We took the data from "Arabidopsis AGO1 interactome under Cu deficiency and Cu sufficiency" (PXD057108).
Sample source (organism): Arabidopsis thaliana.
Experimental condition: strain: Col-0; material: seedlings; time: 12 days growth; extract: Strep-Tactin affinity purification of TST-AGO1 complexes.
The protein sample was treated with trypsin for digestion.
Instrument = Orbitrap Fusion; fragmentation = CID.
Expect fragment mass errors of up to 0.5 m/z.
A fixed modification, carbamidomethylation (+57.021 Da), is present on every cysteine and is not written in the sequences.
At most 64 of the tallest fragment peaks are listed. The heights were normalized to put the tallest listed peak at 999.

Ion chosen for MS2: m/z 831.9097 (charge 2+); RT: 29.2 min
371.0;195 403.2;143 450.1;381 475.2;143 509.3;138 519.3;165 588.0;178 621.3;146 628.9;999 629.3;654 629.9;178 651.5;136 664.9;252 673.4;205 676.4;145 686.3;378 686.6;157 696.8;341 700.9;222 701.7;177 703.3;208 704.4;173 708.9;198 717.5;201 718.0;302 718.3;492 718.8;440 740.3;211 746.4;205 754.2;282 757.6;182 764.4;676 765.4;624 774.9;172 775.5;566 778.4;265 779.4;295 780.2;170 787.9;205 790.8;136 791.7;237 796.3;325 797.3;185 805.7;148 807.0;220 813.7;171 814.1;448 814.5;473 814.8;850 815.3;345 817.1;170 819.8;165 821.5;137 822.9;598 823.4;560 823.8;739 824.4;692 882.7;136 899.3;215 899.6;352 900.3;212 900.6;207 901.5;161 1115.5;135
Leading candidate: KYDEIDAAPEERAR (0.90)
Chemical formula: C70H111N21O26; Theoretical neutral mass: 1661.8009 Da; Cleavages seen: 4 of 13; Residues whose order the peaks leave open: K1-Y2, E4-D6, P9-R14
Assignments: y6+ = 757.6, y8+ = 899.6, y8++ = 450.1, y11++ = 628.9, y12++ = 686.3, b6+ = 764.4, y6-NH3+ = 740.3, b4-NH3+ = 519.3, b6-H2O+ = 746.4, b10-NH3+ = 1115.5, a5+ = 621.3, precursor-H2O++ = 822.9